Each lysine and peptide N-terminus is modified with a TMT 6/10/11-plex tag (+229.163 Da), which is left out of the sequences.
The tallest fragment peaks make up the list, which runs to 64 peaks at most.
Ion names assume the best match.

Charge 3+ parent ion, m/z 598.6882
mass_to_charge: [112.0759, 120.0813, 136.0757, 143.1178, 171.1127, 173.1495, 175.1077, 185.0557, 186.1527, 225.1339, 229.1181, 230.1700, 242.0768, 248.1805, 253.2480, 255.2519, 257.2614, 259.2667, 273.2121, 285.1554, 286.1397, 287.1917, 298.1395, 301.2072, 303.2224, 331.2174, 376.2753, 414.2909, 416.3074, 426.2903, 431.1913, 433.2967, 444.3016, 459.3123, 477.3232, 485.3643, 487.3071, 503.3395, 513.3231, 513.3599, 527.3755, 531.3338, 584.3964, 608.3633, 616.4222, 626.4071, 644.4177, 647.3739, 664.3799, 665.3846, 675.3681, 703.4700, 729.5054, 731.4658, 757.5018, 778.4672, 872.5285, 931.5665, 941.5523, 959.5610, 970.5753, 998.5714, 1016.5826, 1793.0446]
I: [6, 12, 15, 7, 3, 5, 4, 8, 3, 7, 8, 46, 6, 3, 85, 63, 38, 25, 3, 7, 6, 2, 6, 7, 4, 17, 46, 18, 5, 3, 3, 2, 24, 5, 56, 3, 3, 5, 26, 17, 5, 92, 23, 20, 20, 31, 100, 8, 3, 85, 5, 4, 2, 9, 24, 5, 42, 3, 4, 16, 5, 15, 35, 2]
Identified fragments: 143.1178: internal GI-CO, 171.1127: internal GI, 229.1181: internal ID, 230.1700: cleaved tag, 303.2224: a1+, 331.2174: b1+, 376.2753: y1+, 416.3074: a2+, 426.2903: b2-H2O+, 444.3016: b2+, 459.3123: y2-H2O+, 477.3232: y2+, 503.3395: a3+, 513.3231: b3-H2O+, 531.3338: b3+, 608.3633: y3+, 616.4222: a4+, 626.4071: b4-H2O+, 644.4177: b4+, 647.3739: y4-H2O+, 665.3846: y4+, 729.5054: a5+, 757.5018: b5+, 778.4672: y5+, 872.5285: b6+, 931.5665: a7+, 941.5523: b7-H2O+, 959.5610: b7+, 998.5714: b8-H2O+, 1016.5826: b8+
Candidate: TLSIIDSGIGMTK
Est. probability: 99%
Other contenders: none close
Modified residues: only the fixed ones
Elemental formula: C73[13C]8H142N16[15N]2O24S
Monoisotopic mass: 1793.0374 Da
Cleavages seen: 12 of 12
From protein: Heat shock protein 83 (KIW84_033455, A0A9D4Y1D3)

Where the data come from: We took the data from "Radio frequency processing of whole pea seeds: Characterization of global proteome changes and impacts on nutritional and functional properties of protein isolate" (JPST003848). Organism of origin: Lathyrus oleraceus subsp. oleraceus. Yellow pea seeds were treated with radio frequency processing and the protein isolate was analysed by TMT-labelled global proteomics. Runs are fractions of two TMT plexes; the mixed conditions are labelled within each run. Experimental condition: material: seed protein isolate. Digestion: trypsin. MS used: Q Exactive.